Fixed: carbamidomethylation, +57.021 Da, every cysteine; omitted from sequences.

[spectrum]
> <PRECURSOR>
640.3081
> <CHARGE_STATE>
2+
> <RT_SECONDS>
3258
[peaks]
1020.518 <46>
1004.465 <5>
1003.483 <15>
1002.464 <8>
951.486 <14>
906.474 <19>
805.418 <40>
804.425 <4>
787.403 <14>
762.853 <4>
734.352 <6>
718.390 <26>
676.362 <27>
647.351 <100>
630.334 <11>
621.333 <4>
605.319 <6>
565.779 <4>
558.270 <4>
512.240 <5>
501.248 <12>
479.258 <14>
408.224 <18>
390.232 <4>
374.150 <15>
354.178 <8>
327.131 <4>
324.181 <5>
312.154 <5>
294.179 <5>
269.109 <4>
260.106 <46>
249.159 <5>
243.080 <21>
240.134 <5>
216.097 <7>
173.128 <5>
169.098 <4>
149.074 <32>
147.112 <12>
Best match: MQNTSAPAANFK 99%
Error: -0.8 ppm; Bond coverage: 9 of 11; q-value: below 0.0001; Observed mass: 1278.602 Da
Labelled peaks:
| m/z | ion |
|---|---|
| 147.112 | y1 |
| 169.098 | int. AP |
| 216.097 | int. NT |
| 240.134 | int. APA |
| 243.080 | b2-17 |
| 260.106 | b2 |
| 294.179 | y2 |
| 324.181 | y6(2+) |
| 354.178 | int. PAAN |
| 374.150 | b3 |
| 408.224 | y3 |
| 479.258 | y4 |
| 501.248 | int. PAANF |
| 565.779 | y11-18(2+) |
| 630.334 | y6-17 |
| 647.351 | y6 |
| 718.390 | y7 |
| 787.403 | y8-18 |
| 805.418 | y8 |
| 906.474 | y9 |
| 1003.483 | y10-17 |
| 1020.518 | y10 |
Likely also present: ISEFQASQTAAK, charge 2, m/z 640.83; its peaks: y4 390.232, y7 676.362, y8 804.425, y9 951.486

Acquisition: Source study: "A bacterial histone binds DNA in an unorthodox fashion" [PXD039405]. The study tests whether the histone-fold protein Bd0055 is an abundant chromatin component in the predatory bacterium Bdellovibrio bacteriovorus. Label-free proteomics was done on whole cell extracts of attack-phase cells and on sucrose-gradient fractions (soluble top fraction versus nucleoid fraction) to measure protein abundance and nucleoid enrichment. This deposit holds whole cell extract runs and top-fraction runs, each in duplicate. Experimental condition: organism: Bdellovibrio bacteriovorus; material: cells; extract: whole cell extract; method: Q Exactive, HCD, 120 min gradient. Protein digestion was performed with trypsin. Fragmented using HCD.